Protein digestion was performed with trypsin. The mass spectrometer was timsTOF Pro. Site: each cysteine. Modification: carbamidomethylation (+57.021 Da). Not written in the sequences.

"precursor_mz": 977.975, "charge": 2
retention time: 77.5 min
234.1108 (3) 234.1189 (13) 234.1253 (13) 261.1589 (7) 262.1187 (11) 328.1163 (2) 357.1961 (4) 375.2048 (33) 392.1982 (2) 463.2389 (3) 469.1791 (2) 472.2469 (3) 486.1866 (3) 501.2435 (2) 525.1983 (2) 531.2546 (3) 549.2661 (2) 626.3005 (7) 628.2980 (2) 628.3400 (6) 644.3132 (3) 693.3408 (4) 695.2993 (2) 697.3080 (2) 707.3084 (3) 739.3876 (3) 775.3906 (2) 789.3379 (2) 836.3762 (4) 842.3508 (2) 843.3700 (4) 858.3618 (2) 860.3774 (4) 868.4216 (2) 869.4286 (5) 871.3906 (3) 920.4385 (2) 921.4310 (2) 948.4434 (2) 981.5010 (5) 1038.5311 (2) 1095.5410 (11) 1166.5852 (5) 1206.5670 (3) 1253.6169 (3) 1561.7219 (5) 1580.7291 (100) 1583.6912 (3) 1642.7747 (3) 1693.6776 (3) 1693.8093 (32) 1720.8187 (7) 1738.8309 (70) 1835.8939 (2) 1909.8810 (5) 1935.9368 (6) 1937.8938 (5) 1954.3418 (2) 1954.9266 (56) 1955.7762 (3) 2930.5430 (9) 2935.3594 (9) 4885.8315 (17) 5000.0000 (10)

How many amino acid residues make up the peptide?
The peptide is 19 residues long.

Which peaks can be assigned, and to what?
mz,ion
234.13,a2
261.16,y3
262.12,b2
328.12,internal PDD
357.20,b3-18
375.20,b3
392.20,y4
463.24,y5
472.25,b4
486.19,internal PDDSA
626.30,y6
739.39,y7
789.34,b7
860.38,b8
868.42,y8
981.50,y9
1038.53,y10
1095.54,y11
1166.59,y12
1253.62,y13
1580.73,y16
1693.81,y17
1954.93,p

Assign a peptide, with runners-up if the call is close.
1. NFLPDDSAGGIELYAMGGK	0.90

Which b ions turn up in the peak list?
b2, b3, b4, b7 and b8.

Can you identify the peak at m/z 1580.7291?
That's y16 at m/z 1580.7291, in other words the last 16 residues (PDDSAGGIELYAMGGK), charge 1+.

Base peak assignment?
Peak at m/z 1580.7291, assigned y16: the last 16 residues (PDDSAGGIELYAMGGK), charge 1+.